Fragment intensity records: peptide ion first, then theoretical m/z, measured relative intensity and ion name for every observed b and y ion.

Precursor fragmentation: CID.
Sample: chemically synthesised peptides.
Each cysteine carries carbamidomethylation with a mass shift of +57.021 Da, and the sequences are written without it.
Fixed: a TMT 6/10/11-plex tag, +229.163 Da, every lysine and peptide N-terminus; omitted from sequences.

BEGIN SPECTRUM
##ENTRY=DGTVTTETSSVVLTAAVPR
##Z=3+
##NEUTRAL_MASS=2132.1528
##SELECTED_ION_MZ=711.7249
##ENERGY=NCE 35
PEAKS
272.172: 999 [y2] | 345.197: 77 [b1] | 371.240: 922 [y3] | 442.277: 730 [y4]
463.295: 77 [y9^2] | 503.266: 38 [b3] | 506.811: 77 [y10^2] | 513.314: 807 [y5]
550.327: 77 [y11^2] | 600.851: 77 [y12^2] | 602.335: 423 [b4] | 614.362: 730 [y6]
665.372: 154 [y13^2] | 703.382: 231 [b5] | 715.896: 38 [y14^2] | 727.446: 384 [y7]
766.420: 77 [y15^2] | 804.430: 192 [b6] | 815.954: 115 [y16^2] | 826.515: 730 [y8]
866.478: 115 [y17^2] | 925.583: 77 [y9] | 933.473: 307 [b7] | 1012.615: 77 [y10]
1034.520: 38 [b8] | 1099.647: 38 [y11] | 1121.552: 38 [b9] | 1200.695: 38 [y12]
1307.653: 77 [b11] | 1406.721: 38 [b12]
END SPECTRUM

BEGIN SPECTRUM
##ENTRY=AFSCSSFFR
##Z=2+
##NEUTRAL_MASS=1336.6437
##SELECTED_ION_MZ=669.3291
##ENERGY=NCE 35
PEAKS
301.207: 595 [b1] | 322.187: 64 [y2] | 402.179: 191 [y6^2] | 445.695: 85 [y7^2]
448.276: 425 [b2] | 469.256: 128 [y3] | 535.308: 276 [b3] | 556.288: 361 [y4]
643.320: 340 [y5] | 695.338: 276 [b4] | 782.370: 319 [b5] | 803.350: 213 [y6]
869.402: 723 [b6] | 890.383: 659 [y7] | 1016.471: 978 [b7] | 1037.451: 999 [y8]
1163.539: 489 [b8]
END SPECTRUM

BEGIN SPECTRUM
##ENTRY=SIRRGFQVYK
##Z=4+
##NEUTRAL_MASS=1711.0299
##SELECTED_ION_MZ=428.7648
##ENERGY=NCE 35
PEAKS
248.168: 80 [b4^3] | 267.175: 60 [b5^3] | 270.173: 70 [y2^2] | 293.697: 20 [b3^2]
316.198: 50 [b6^3] | 317.202: 20 [b1] | 358.884: 699 [b7^3] | 371.748: 50 [b4^2]
376.276: 789 [y1] | 383.737: 20 [y4^2] | 391.907: 170 [b8^3] | 400.259: 30 [b5^2]
446.261: 140 [b9^3] | 457.271: 10 [y5^2] | 465.952: 160 [y9^3] | 473.793: 579 [b6^2]
537.822: 300 [b7^2] | 539.339: 999 [y2] | 563.832: 20 [y7^2] | 586.387: 20 [b3]
587.356: 90 [b8^2] | 638.407: 160 [y3] | 668.888: 50 [b9^2] | 766.466: 10 [y4]
913.534: 10 [y5]
END SPECTRUM

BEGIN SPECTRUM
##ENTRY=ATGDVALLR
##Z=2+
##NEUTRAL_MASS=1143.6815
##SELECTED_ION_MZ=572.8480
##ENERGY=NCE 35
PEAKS
175.119: 290 [y1] | 288.203: 50 [y2] | 301.207: 350 [b1] | 372.224: 110 [y7^2]
401.287: 80 [y3] | 402.255: 190 [b2] | 459.276: 230 [b3] | 472.324: 80 [y4]
673.372: 330 [b5] | 686.420: 30 [y6] | 743.441: 210 [y7] | 744.409: 909 [b6]
844.489: 480 [y8] | 857.493: 999 [b7] | 970.577: 559 [b8]
END SPECTRUM

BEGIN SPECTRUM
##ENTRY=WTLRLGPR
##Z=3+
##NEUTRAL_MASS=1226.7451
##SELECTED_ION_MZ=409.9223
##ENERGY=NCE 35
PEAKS
165.100: 10 [y3^2] | 175.119: 170 [y1] | 221.642: 60 [y4^2] | 272.172: 120 [y2]
299.693: 60 [y5^2] | 329.193: 519 [y3] | 356.235: 120 [y6^2] | 393.745: 919 [b4^2]
416.250: 100 [b1] | 442.277: 949 [y4] | 450.287: 90 [b5^2] | 478.798: 999 [b6^2]
517.297: 629 [b2] | 527.324: 450 [b7^2] | 598.378: 10 [y5] | 630.381: 160 [b3]
END SPECTRUM

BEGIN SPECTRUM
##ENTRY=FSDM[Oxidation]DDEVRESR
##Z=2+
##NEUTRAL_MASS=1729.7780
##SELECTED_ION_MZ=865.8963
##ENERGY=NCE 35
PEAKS
262.151: 100 [y2] | 579.298: 999 [b3] | 646.363: 200 [y5] | 775.406: 699 [y6]
778.840: 200 [b11^2] | 841.360: 699 [b5] | 890.433: 799 [y7] | 956.387: 599 [b6]
1085.429: 200 [b7] | 1152.495: 400 [y9] | 1469.642: 200 [b10]
END SPECTRUM

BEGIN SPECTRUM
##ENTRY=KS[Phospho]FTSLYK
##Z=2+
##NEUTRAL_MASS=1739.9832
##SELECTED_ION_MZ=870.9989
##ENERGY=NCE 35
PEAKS
370.231: 40 [y4^2] | 376.276: 999 [y1] | 501.775: 10 [b4^2] | 539.339: 320 [y2]
545.291: 30 [b5^2] | 577.788: 30 [y7^2] | 587.428: 430 [b1] | 601.833: 30 [b6^2]
652.423: 230 [y3] | 683.365: 689 [b7^2] | 739.455: 400 [y4] | 754.426: 110 [b2]
840.503: 330 [y5] | 987.571: 440 [y6] | 1002.543: 50 [b4] | 1089.575: 10 [b5]
1154.570: 90 [y7] | 1202.659: 50 [b6] | 1365.722: 190 [b7]
END SPECTRUM

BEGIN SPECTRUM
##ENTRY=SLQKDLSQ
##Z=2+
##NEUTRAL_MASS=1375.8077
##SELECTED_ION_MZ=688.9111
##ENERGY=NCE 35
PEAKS
317.202: 50 [b1] | 430.286: 40 [b2] | 458.305: 60 [b4^2] | 515.818: 999 [b5^2]
530.814: 10 [y7^2] | 558.345: 70 [b3] | 572.361: 380 [b6^2] | 615.877: 500 [b7^2]
819.477: 60 [y5] | 915.603: 10 [b4] | 947.536: 50 [y6] | 1030.630: 20 [b5]
1060.620: 50 [y7] | 1143.714: 10 [b6] | 1230.746: 10 [b7]
END SPECTRUM

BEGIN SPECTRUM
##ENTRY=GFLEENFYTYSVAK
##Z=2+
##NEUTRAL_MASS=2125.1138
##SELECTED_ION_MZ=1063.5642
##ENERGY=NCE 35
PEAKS
376.276: 460 [y1] | 434.260: 470 [b2] | 447.313: 829 [y2] | 546.381: 260 [y3]
547.344: 509 [b3] | 633.413: 599 [y4] | 676.387: 809 [b4] | 725.874: 10 [y10^2]
796.477: 809 [y5] | 805.429: 779 [b5] | 897.524: 899 [y6] | 919.472: 999 [b6]
920.472: 559 [y13^2] | 1066.541: 290 [b7] | 1207.656: 440 [y8] | 1229.604: 629 [b8]
1321.699: 470 [y9] | 1330.652: 340 [b9] | 1450.742: 450 [y10] | 1493.715: 170 [b10]
1579.784: 220 [y11] | 1580.747: 460 [b11] | 1679.815: 210 [b12] | 1692.868: 150 [y12]
1750.853: 250 [b13] | 1839.937: 40 [y13]
END SPECTRUM

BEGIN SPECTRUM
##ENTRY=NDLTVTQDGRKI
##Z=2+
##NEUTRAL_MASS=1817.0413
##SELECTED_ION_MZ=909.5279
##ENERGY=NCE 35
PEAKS
344.213: 30 [b1] | 459.240: 270 [b2] | 489.360: 40 [y2] | 572.324: 70 [b3]
573.346: 20 [y8^2] | 623.869: 50 [y9^2] | 645.461: 20 [y3] | 665.352: 40 [b10^2]
673.372: 100 [b4] | 680.411: 330 [y10^2] | 702.482: 999 [y4] | 737.925: 70 [y11^2]
772.440: 110 [b5] | 817.509: 80 [y5] | 843.981: 200 [b11^2] | 873.488: 70 [b6]
945.568: 40 [y6] | 1001.547: 40 [b7] | 1046.616: 130 [y7] | 1116.573: 759 [b8]
1145.684: 70 [y8] | 1173.595: 10 [b9] | 1246.732: 90 [y9] | 1329.696: 40 [b10]
1359.816: 190 [y10] | 1474.843: 40 [y11]
END SPECTRUM

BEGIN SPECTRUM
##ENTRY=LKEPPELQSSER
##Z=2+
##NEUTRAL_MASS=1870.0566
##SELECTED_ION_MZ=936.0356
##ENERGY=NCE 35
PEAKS
343.254: 37 [b1] | 478.226: 37 [y4] | 576.855: 92 [b6^2] | 606.284: 37 [y5]
633.397: 37 [b7^2] | 697.426: 74 [b8^2] | 700.512: 278 [b2] | 719.368: 278 [y6]
740.942: 37 [b9^2] | 764.912: 185 [y11^2] | 784.458: 37 [b10^2] | 829.555: 999 [b3]
848.411: 130 [y7] | 945.464: 37 [y8] | 1042.516: 999 [y9] | 1152.703: 166 [b6]
1171.559: 111 [y10] | 1265.787: 37 [b7] | 1393.846: 37 [b8] | 1528.817: 55 [y11]
1696.952: 92 [b11]
END SPECTRUM

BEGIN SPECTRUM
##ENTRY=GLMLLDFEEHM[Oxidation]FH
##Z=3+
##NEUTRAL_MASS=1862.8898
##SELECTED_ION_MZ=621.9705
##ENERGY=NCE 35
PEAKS
496.700: 666 [y7^2] | 531.316: 666 [b3] | 554.214: 999 [y8^2] | 587.240: 333 [y4]
610.756: 500 [y9^2] | 644.400: 833 [b4] | 707.866: 166 [b10^2] | 716.282: 166 [y5]
757.484: 333 [b5] | 781.383: 500 [b11^2] | 789.360: 166 [y12^2] | 845.325: 500 [y6]
854.917: 999 [b12^2] | 872.511: 833 [b6]
END SPECTRUM